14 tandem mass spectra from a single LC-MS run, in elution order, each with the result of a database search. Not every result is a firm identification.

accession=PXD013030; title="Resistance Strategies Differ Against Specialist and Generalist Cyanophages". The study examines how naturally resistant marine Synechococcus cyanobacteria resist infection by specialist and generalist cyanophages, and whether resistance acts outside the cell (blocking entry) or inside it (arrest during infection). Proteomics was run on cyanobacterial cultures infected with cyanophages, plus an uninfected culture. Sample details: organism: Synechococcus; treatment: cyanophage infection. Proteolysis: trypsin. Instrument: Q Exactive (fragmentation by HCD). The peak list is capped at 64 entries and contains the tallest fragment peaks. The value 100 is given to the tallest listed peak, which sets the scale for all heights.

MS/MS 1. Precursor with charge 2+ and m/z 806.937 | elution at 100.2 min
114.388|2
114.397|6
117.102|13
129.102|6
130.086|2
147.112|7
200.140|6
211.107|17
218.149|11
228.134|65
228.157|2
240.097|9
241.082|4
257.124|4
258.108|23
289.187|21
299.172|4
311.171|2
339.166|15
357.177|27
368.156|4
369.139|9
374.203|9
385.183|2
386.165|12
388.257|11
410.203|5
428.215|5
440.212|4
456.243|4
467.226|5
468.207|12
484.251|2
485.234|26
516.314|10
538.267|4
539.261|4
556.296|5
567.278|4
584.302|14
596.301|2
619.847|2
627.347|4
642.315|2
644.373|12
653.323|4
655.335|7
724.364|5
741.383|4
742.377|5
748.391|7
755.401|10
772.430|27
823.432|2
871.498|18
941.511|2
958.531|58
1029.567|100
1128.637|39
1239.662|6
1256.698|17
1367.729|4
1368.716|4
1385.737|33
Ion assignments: -
Proposed sequence: unassigned

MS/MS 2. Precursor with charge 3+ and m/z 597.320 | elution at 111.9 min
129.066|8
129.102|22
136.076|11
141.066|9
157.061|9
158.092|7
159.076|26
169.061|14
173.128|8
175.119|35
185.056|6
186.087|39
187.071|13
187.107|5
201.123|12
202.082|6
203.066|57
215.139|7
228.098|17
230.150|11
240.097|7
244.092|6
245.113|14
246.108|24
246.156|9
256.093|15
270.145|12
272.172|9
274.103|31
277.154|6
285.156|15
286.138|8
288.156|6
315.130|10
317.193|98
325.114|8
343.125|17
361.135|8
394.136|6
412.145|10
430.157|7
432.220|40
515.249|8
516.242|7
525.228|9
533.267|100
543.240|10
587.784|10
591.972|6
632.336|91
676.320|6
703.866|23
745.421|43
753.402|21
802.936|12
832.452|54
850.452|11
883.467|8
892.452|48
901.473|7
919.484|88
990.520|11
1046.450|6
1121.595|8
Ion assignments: 175.119 = y1+ +R, 892.452 = y7+, 1121.595 = y9+ +TK, 703.866 = y12++ +GEV, 753.402 = y13++ +V, 802.936 = y14++ +V, 186.087 = b2+ +GQ, 285.156 = b3+ +V, 169.061 = b2-NH3+, 158.092 = a2+, 136.076 = imm. Y
Proposed sequence: GQVVGEVTKPETINYR
Reliability: 0.90

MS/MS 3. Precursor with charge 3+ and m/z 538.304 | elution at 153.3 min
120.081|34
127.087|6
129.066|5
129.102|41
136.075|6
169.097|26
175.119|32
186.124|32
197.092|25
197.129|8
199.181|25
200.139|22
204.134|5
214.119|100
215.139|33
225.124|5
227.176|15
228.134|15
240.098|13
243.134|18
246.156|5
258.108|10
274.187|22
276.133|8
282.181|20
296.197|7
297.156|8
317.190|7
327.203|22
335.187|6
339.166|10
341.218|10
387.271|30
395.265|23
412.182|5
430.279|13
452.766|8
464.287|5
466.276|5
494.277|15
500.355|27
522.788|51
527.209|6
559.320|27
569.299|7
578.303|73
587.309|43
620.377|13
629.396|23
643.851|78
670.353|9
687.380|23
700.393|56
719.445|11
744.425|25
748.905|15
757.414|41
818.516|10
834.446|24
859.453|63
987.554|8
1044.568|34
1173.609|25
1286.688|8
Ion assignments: -
Proposed sequence: unassigned

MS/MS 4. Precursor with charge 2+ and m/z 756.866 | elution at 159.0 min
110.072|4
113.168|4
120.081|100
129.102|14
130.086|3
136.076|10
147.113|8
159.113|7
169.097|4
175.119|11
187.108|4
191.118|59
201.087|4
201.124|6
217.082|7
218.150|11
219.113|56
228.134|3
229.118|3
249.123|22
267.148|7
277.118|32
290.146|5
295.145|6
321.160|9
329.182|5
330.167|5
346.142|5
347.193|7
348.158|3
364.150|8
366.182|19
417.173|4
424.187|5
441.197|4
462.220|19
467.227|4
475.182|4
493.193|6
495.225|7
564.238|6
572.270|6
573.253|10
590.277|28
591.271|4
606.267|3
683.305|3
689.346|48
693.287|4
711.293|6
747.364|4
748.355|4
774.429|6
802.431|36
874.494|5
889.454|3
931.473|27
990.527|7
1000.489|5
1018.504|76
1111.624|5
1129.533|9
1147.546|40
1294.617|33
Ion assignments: -
Proposed sequence: unknown

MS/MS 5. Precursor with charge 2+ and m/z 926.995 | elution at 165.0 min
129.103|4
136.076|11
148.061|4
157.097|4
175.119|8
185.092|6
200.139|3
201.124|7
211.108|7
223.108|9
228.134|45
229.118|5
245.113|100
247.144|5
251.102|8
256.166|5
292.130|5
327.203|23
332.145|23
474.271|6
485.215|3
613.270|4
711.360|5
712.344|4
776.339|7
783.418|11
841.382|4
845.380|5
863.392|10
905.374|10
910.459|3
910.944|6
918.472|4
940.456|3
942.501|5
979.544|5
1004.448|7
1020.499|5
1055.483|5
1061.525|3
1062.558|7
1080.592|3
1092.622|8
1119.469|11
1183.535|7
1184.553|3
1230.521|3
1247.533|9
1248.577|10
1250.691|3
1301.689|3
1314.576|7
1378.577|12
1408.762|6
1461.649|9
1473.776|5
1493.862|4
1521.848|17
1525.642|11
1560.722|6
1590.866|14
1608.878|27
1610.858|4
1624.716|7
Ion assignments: 148.061 = y1+ +E, 245.113 = y2+ +P, 332.145 = y3+ +S, 256.166 = b3+ +AAI, 327.203 = b4+ +A, 783.418 = b8+, 979.544 = b10+ +PV, 1092.622 = b11+ +I, 1250.691 = b13+ +GT, 1408.762 = b15+ +TG, 1521.848 = b16+ +L, 1608.878 = b17+ +S, 1590.866 = b17-H2O+, 129.103 = internal GV-CO, 157.097 = internal GV, 185.092 = internal SP, 201.124 = internal LS, 292.130 = internal AYG, 136.076 = imm. Y
Proposed sequence: AAIAYGVHPVIGTTGLSPE
Reliability: 0.99

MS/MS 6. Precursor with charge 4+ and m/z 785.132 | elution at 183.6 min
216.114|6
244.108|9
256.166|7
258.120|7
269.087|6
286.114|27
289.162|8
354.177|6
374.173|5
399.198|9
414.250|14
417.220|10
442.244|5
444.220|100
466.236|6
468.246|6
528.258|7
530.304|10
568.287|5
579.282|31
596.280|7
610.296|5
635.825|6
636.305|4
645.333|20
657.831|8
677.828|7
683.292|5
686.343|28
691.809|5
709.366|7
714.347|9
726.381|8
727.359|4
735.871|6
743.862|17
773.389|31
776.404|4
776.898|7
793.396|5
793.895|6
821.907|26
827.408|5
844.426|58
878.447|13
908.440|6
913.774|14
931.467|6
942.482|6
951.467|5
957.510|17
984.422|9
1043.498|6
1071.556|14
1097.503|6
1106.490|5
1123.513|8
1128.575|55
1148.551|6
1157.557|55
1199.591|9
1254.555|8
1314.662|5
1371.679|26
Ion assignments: 444.220 = y4+, 931.467 = y8+, 466.236 = y8++, 354.177 = y9+++ +E, 1157.557 = y10+ +P, 579.282 = y10++, 635.825 = y11++ +L, 1371.679 = y12+ +T, 686.343 = y12++, 743.862 = y13++ +D, 793.396 = y14++ +V, 821.907 = y15++ +G, 878.447 = y16++ +L, 942.482 = y17++ +Q, 1123.513 = b12+, 1254.555 = b13+ +M, 691.809 = b14++ +Q, 677.828 = y12-NH3++, 1106.490 = b12-NH3+, 683.292 = b14-NH3++, 374.173 = internal PEF, 714.347 = internal PEFPKD, 793.895 = y14++ isotope
Proposed sequence: EGDVKGSSNAGVMQLGVDTLPEFPKDPGDR, carrying a sodium ion in place of a proton (+21.982 Da) at an undetermined site
Reliability: 0.40
Competing matches: none of these (confidence 0.60)

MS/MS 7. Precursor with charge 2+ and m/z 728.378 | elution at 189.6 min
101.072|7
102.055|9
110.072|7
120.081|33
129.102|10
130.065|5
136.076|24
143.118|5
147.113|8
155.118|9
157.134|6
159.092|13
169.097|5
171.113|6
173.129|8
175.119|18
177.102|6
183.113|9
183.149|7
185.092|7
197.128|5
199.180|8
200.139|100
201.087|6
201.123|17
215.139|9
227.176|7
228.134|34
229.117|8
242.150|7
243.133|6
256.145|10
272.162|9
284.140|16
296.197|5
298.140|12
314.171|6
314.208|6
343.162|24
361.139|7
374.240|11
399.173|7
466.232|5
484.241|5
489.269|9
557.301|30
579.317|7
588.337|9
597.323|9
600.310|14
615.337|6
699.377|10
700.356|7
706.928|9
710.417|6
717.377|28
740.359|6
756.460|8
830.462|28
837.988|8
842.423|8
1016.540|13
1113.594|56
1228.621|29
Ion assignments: 147.113 = y1+ +K, 374.240 = y4+ +GGL, 489.269 = y5+ +D, 588.337 = y6+ +V, 717.377 = y7+ +E, 830.462 = y8+ +I, 1016.540 = y9+ +W, 1113.594 = y10+ +P, 557.301 = y10++, 1228.621 = y11+ +D, 228.134 = b2+ +(cam)-GL, 343.162 = b3+ +D, 129.102 = y1-H2O+, 700.356 = y7-NH3+, 200.139 = a2+, 143.118 = internal GL-CO, 171.113 = internal GL, 201.123 = internal LD-CO, 215.139 = internal IE-CO, 229.117 = internal LD, 243.133 = internal IE, 256.145 = internal PW-CO, 284.140 = internal PW, 740.359 = internal PWIEVD, 102.055 = imm. E, 159.092 = imm. W
Proposed sequence: (cam)-GLDPWIEVDGGLK
Reliability: 0.55
Competing matches: (cam)-GLDPWIEVDGGIK (confidence 0.20); none of these (confidence 0.25)

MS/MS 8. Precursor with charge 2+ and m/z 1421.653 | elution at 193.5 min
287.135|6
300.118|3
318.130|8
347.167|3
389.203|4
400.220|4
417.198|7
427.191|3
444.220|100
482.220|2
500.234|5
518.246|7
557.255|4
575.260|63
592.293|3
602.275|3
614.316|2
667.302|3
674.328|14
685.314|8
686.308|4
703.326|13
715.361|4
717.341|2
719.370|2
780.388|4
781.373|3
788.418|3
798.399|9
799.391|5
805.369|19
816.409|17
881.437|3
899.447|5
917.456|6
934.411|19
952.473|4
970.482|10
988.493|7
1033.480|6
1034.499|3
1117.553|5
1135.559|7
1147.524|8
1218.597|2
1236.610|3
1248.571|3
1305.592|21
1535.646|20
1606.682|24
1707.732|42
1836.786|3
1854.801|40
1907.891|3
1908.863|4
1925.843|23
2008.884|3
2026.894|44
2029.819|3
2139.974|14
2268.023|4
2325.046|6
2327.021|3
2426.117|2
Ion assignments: -
Proposed sequence: no peptide assigned

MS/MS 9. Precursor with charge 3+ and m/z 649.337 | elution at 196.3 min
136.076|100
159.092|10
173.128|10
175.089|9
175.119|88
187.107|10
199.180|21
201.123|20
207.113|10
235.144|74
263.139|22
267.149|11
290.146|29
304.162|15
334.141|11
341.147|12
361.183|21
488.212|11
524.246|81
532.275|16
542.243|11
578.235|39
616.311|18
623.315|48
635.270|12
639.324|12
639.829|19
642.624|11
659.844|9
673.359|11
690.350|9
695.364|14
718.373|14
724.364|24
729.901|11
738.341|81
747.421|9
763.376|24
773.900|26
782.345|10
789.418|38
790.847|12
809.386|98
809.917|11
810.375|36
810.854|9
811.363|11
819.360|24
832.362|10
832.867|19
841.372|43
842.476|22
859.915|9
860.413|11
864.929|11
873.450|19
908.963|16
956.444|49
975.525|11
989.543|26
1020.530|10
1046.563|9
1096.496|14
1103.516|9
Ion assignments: 175.119 = y1+ +R, 290.146 = y2+ +D, 361.183 = y3+ +A, 524.246 = y4+ +Y, 623.315 = y5+ +V, 738.341 = y6+ +D, 809.386 = y7+ +A, 956.444 = y8+ +F, 1103.516 = y9+ +F, 859.915 = y15++, 842.476 = b8+, 989.543 = b9+ +F, 199.180 = a2+, 235.144 = internal VY-CO, 263.139 = internal VY, 334.141 = internal GEF, 341.147 = internal PGGE, 488.212 = internal PGGEF, 136.076 = imm. Y, 860.413 = y15++ isotope
Proposed sequence: LLKPGGEFFFADVYADR as its M+1 isotope
Reliability: 0.99

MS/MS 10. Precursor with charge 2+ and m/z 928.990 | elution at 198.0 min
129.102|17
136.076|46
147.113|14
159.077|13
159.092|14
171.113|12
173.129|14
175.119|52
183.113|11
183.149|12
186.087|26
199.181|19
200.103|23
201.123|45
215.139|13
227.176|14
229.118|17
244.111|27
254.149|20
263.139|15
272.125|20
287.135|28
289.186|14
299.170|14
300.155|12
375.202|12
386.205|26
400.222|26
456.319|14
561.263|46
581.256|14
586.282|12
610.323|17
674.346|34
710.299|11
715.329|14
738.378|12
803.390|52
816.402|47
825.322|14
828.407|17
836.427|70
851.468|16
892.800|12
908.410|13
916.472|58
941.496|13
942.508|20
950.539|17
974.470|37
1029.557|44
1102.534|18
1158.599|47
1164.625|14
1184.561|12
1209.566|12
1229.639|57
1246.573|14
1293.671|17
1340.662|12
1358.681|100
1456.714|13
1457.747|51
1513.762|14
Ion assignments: -
Proposed sequence: not identified

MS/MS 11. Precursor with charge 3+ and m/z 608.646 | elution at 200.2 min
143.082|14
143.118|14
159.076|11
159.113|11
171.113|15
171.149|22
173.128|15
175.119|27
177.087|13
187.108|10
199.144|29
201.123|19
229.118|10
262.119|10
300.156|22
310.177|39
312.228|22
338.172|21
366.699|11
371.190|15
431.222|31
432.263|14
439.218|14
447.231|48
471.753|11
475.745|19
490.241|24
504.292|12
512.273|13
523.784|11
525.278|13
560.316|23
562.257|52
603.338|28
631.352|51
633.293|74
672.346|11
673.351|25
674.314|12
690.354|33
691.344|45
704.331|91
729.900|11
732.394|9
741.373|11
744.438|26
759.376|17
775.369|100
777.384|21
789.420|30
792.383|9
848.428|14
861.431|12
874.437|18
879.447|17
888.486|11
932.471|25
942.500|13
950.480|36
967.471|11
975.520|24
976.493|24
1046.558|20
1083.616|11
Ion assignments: 175.119 = y1+ +R, 447.231 = y4+ +SQG, 562.257 = y5+ +D, 633.293 = y6+ +A, 704.331 = y7+ +A, 775.369 = y8+ +A, 874.437 = y9+ +V, 300.156 = internal EAV, 371.190 = internal EAVA
Proposed sequence: MSKTSLTEAVAAADSQGR as its M+1 isotope
Reliability: 0.90

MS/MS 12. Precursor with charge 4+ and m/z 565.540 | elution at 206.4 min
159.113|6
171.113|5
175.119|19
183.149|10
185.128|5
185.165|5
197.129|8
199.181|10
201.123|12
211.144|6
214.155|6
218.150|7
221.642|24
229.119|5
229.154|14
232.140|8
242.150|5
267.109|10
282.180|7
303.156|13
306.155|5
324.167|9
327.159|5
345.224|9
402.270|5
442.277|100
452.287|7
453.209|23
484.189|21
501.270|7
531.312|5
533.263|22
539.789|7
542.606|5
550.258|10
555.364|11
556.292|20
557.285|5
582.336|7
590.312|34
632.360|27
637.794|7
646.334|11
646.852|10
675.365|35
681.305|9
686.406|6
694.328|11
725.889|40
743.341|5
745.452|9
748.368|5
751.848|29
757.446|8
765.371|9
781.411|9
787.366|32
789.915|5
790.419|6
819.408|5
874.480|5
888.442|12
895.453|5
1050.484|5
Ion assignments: -
Proposed sequence: no peptide assigned

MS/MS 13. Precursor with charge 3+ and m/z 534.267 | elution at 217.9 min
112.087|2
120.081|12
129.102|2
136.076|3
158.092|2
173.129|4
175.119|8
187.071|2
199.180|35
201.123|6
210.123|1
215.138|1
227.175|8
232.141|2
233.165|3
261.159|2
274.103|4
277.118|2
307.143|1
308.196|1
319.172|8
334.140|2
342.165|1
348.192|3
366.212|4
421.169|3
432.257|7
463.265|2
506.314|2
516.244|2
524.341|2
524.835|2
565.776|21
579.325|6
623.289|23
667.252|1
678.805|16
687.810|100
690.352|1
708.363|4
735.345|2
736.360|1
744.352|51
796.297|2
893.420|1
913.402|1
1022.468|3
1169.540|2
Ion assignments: 175.119 = y1+ +R, 232.141 = y2+ +G, 319.172 = y3+ +S, 432.257 = y4+ +L, 579.325 = y5+ +F, 708.363 = y6+ +E, 565.776 = y10++, 623.289 = y11++ +D, 687.810 = y12++ +E, 744.352 = y13++ +L, 227.175 = b2+ +LL, 893.420 = b8+, 1022.468 = b9+ +E, 1169.540 = b10+ +F, 158.092 = y1-NH3+, 690.352 = y6-H2O+, 913.402 = y8-NH3+, 678.805 = y12-H2O++, 735.345 = y13-H2O++, 199.180 = a2+, 173.129 = internal SL-CO, 201.123 = internal SL, 233.165 = internal FL-CO, 261.159 = internal FL, 277.118 = internal EF, 348.192 = internal FLS, 112.087 = imm. R-NH3, 120.081 = imm. F
Proposed sequence: LLEDSLAEEFLSGR and a sodium ion in place of a proton (+21.982 Da), position not fixed by the fragments
Reliability: 0.90

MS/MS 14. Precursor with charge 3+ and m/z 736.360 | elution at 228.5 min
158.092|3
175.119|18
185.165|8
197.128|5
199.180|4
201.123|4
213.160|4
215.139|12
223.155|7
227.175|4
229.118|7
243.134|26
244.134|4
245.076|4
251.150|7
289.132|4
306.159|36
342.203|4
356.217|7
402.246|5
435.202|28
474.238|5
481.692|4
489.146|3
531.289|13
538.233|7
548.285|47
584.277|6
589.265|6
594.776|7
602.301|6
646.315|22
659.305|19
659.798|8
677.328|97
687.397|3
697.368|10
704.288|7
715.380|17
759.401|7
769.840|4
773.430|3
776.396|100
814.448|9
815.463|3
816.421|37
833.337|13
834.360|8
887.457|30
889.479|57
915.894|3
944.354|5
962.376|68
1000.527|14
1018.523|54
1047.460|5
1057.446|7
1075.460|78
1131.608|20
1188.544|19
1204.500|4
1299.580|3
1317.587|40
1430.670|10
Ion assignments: 175.119 = y1+ +R, 306.159 = y2+ +M, 435.202 = y3+ +E, 548.285 = y4+ +L, 677.328 = y5+ +E, 776.396 = y6+ +V, 889.479 = y7+ +L, 1018.523 = y8+ +E, 1131.608 = y9+ +L, 474.238 = b4+, 589.265 = b5+ +D, 704.288 = b6+ +D, 833.337 = b7+ +E, 962.376 = b8+ +E, 481.692 = b8++, 1075.460 = b9+ +I, 538.233 = b9++, 1188.544 = b10+ +L, 594.776 = b10++, 1317.587 = b11+ +E, 1430.670 = b12+ +L, 158.092 = y1-NH3+, 289.132 = y2-NH3+, 1057.446 = b9-H2O+, 1299.580 = b11-H2O+, 1047.460 = a9+, 185.165 = internal LV-CO, 199.180 = internal IL-CO, 201.123 = internal VE-CO, 213.160 = internal LV, 215.139 = internal EI-CO, 227.175 = internal IL, 229.118 = internal VE, 243.134 = internal EI, 245.076 = internal DE, 342.203 = internal ELV, 356.217 = internal EIL, 489.146 = internal DDEE
Proposed sequence: KDMVDDEEILELVELEMR as its M+1 isotope
Reliability: 0.99